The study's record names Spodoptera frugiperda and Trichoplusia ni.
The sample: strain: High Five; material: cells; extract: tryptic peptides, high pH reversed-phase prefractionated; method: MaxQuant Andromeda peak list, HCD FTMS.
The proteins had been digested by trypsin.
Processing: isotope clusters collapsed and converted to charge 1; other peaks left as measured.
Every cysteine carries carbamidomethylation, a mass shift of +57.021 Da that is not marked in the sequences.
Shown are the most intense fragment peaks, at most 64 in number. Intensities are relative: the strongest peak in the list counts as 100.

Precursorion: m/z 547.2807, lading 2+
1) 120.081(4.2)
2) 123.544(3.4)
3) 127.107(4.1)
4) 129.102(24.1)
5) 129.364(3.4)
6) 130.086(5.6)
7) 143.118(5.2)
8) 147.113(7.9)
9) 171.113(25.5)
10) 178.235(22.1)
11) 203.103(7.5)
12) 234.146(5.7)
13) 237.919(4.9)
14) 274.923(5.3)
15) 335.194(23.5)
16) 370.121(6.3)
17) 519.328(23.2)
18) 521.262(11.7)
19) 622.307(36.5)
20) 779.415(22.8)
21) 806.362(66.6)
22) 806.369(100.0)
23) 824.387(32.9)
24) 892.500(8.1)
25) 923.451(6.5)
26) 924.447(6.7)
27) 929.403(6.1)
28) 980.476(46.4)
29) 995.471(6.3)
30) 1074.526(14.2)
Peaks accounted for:
- 129.102: y1-H2O
- 130.086: y1-NH3
- 143.118: a2
- 147.113: y1
- 171.113: b2
- 234.146: y2
- 335.194: y3
- 521.262: y5
- 622.307: y6
- 806.369: y7-H2O
- 824.387: y7
- 923.451: y8
- 924.447: y8 M+1
- 980.476: y9
Possible identities:
1) IGVW(+15.99)TADTSK | 90%
Calculated mass: 1092.5451 Da
Error: +1.6 ppm
Cleavages seen: 8 of 9
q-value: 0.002
Stretches of unproven order: A6-D7